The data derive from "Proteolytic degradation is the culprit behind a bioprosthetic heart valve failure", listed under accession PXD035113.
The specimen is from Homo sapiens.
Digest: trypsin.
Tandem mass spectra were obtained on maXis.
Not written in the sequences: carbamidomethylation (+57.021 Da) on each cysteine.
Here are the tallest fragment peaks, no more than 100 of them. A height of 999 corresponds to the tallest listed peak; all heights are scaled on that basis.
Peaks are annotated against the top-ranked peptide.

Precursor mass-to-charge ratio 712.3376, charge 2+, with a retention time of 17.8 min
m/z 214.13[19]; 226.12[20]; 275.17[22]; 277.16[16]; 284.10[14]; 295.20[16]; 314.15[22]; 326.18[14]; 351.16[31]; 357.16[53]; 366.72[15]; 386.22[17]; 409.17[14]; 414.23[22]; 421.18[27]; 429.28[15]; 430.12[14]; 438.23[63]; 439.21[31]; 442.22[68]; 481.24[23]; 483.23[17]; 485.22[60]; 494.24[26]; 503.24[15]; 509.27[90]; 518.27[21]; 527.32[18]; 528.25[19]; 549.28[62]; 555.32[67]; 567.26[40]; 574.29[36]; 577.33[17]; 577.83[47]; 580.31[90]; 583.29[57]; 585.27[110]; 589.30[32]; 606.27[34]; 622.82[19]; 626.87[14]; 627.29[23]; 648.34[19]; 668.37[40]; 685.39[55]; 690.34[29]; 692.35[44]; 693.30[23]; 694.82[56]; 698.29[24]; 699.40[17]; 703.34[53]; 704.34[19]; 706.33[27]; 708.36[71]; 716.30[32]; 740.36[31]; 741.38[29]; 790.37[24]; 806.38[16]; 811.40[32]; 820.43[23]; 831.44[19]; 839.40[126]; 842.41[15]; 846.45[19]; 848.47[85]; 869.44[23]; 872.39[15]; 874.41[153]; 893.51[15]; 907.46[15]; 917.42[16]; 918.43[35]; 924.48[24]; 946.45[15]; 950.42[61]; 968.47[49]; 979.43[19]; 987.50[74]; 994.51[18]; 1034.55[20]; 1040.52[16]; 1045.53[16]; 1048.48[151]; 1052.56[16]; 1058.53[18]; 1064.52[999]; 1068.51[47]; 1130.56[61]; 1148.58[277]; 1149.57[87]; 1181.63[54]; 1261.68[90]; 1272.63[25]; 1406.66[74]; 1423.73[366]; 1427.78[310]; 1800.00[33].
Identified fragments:
1064.52,y9
839.40,y7
585.27,b5
509.27,y4
580.31,y5
708.36,y6
438.23,y3
950.42,y8-NH3
583.29,y10++
357.16,int. PQM
703.34,p-H2O++
567.26,b5-H2O
574.29,y10-H2O++
716.30,b6
698.29,b6-H2O
627.29,int. PQMQAA
275.17,y2
Call: [Glu->pyro-Glu]-EFTPQMQAAYQK (prob. 0.70)
Neutral mass: 1422.661 Da